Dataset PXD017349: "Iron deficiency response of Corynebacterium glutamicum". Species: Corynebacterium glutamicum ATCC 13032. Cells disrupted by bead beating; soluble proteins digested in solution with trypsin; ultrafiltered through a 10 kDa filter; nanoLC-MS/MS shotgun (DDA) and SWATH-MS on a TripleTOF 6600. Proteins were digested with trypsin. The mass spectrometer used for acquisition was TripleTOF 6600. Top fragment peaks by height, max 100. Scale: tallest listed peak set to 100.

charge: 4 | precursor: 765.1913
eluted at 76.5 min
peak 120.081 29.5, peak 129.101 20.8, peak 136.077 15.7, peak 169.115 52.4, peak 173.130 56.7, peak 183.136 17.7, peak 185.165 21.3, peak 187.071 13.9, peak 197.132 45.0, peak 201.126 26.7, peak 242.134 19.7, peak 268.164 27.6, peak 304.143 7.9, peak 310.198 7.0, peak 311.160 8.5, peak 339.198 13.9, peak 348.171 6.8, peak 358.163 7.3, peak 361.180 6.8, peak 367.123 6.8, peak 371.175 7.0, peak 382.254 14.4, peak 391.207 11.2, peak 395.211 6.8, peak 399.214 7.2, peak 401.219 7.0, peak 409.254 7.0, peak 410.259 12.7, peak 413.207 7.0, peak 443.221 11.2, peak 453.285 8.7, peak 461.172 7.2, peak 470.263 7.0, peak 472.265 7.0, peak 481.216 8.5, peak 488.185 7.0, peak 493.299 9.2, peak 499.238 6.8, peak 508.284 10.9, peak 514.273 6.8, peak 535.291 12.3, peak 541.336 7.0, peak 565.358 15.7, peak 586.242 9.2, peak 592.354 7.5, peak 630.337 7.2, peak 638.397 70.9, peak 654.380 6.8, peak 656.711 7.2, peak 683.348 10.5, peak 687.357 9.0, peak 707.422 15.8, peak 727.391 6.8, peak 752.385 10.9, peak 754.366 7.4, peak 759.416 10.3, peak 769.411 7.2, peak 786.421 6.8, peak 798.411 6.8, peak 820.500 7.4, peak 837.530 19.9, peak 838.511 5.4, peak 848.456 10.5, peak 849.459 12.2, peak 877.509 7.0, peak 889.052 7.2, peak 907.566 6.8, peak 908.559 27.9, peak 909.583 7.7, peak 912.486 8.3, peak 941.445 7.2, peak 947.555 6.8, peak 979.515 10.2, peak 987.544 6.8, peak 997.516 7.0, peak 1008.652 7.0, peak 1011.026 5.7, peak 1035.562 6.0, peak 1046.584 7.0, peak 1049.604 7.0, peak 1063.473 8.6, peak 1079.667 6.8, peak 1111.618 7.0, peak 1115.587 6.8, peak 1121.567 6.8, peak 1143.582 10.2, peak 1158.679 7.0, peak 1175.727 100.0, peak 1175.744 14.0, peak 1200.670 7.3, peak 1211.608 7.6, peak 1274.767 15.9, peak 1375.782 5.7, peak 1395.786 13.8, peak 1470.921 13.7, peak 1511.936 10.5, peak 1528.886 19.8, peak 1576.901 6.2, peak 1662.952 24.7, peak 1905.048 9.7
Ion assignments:
ion	m/z
y5	541.336
y6	638.397
y8	837.530
y9	908.559
y12	1175.727
y15	1470.921
b9	997.516
y4-NH3	453.285
y8-NH3	820.500
y12-NH3	1158.679
b9-H2O	979.515
a2	185.165
int VPA	268.164
imm F	120.081
Match: IVDEKDPISLTTGAFPVVPAVAAKPAPVVR
Est. probability: 60%
Runners-up: none